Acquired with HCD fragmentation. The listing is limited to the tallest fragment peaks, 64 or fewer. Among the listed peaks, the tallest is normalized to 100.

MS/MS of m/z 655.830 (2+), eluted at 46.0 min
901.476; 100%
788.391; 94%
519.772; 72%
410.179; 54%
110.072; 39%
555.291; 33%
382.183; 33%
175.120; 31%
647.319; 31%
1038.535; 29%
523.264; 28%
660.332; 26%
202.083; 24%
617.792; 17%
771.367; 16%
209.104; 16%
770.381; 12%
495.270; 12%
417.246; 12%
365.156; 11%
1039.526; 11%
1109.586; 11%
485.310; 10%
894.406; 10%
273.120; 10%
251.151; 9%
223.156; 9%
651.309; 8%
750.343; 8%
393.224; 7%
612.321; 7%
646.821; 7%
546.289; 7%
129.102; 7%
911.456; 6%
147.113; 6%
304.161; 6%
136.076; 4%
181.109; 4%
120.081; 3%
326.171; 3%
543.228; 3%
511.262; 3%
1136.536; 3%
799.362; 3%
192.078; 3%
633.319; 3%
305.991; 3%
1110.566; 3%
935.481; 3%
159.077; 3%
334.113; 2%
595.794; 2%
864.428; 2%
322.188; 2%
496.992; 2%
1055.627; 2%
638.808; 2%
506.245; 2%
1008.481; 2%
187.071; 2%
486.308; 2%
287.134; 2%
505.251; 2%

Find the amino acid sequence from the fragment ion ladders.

The 2+ precursor ion, m/z 655.830, has neutral mass 1309.645 Da.

y ladder from the C-terminus, baseline water + proton = 19.018:
y1 175.120: +156.102 = R
y2 304.161: +129.041 = E
y3 417.246: +113.085 = L/I
y4 546.289: +129.043 = E
y5 660.332: +114.043 = N
y6 788.391: +128.059 = Q
y7 901.476: +113.085 = L/I
y8 1038.535: +137.059 = H
Mass difference, last y ion to MH+: 272.12 = a gap, left open

b ions read from the N-terminal end; the starting point is a proton (1.007):
b2 202.083: +201.076 = a gap (could be N + S, in either order)
b3 273.120: +71.037 = A
b4 410.179: +137.059 = H
b5 523.264: +113.085 = L/I
b? 894.406: +371.142 = a gap, left open
b? 1136.536: +242.130 = a gap (could be E + L/I, or K + N, in either order)
Between the last b ion and the whole peptide (MH+ - H2O): 156.11 = R

Combined: [201.076]AHLQNELER. These steps give only the mass of each gap. Leu and Ile weigh the same, so both are written L.

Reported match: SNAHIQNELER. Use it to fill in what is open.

The gap of 201.076 is SN, calculated 201.075.
Its calculated mass is 1309.637 Da, and the precursor gives 1309.645.

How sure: 0.99
Fragment matches: 110.072 is Imm-H; 175.120 is y1; 181.109 is internal-AH-CO; 202.083 is b2; 209.104 is internal-AH; 223.156 is internal-HI-CO; 251.151 is internal-HI; 273.120 is b3; 287.134 is y2-NH3; 304.161 is y2; 322.188 is internal-AHI; 382.183 is a4; 410.179 is b4; 417.246 is y3; 495.270 is a5; 505.251 is b5-H2O; 511.262 is y8-NH3++; 519.772 is y8++; 523.264 is b5; 546.289 is y4; 555.291 is y9++; 646.821 is parent-H2O++; 647.319 is parent-NH3++; 660.332 is y5; 770.381 is y6-H2O; 771.367 is y6-NH3; 788.391 is y6; 894.406 is b8; 901.476 is y7; 1038.535 is y8; 1136.536 is b10